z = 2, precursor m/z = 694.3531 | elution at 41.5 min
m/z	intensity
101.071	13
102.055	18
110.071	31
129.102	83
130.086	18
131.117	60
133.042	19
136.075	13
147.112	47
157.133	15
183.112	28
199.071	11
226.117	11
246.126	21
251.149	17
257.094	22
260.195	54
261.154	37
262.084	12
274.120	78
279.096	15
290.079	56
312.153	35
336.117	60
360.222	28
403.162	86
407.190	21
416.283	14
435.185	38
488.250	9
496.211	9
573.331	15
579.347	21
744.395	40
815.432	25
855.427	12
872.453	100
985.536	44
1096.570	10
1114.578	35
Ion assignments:
147.112 → y1 +K
261.154 → y2 +N
360.222 → y3 +V
573.331 → y6 +GGV
744.395 → y8 +GN
815.432 → y9 +A
872.453 → y10 +G
985.536 → y11 +L
1114.578 → y12 +E
274.120 → b2 +IC[Carbamidomethyl]
403.162 → b3 +E
129.102 → y1-H2O
130.086 → y1-NH3
855.427 → y10-NH3
1096.570 → y12-H2O
246.126 → a2
262.084 → int(C[Carbamidomethyl]E-CO)
290.079 → int(C[Carbamidomethyl]E)
102.055 → immonium E
133.042 → immonium C(cam)
Best candidate: IC[Carbamidomethyl]ELGAGNGGVVNK [0.99]
Elemental formula: C57H98N18O20S
Monoisotopic mass: 1386.6925 Da
Error: -0.6 ppm
Explained intensity: 61%
Backbone bonds with an ion: 9 of 13
Order taken from the database: I1-C2, G7-N8, G9-V11

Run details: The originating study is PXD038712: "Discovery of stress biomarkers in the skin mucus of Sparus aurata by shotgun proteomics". The sample was taken from Sparus aurata. Experimental condition: material: skin mucus; treatment: hypoxia. Proteins were digested with trypsin. Acquisition was done on Q Exactive.